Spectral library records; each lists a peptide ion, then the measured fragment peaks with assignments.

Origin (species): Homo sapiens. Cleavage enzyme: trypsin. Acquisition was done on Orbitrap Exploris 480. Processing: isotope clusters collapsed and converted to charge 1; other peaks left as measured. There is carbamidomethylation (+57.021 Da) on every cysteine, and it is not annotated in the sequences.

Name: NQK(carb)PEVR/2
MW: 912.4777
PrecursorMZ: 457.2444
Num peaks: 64
102.055 4 immonium E
104.053 14
110.072 6
127.087 7
129.103 18
130.087 6
132.078 15
136.077 4
144.114 3
147.114 14
172.116 11
175.120 8 y1
186.124 5
214.120 3
217.138 37
225.087 4
226.083 10 b2-NH3
226.156 4
243.110 18 b2
244.167 60
245.133 4
246.182 7
260.137 4
274.188 17 y2
287.690 5
303.215 5
337.145 3
380.158 3
382.711 5
383.218 3
397.184 8 b3-NH3
414.212 10 b3
418.230 8
426.742 5
431.216 8
439.730 6
440.237 6
448.232 5
487.338 5
500.285 100 y4
574.369 4
628.382 20
654.366 13 y5-NH3
667.393 6
671.387 25 y5
681.375 5
689.397 9
766.450 4
781.435 5 y6-H2O
809.431 10
809.437 4
844.392 5
852.467 3
853.466 9
862.412 15
870.485 19
880.400 6
967.505 4
979.459 4
1036.526 3
1054.533 14
1107.558 11
1125.570 64
1238.655 23
Assignment confidence: probable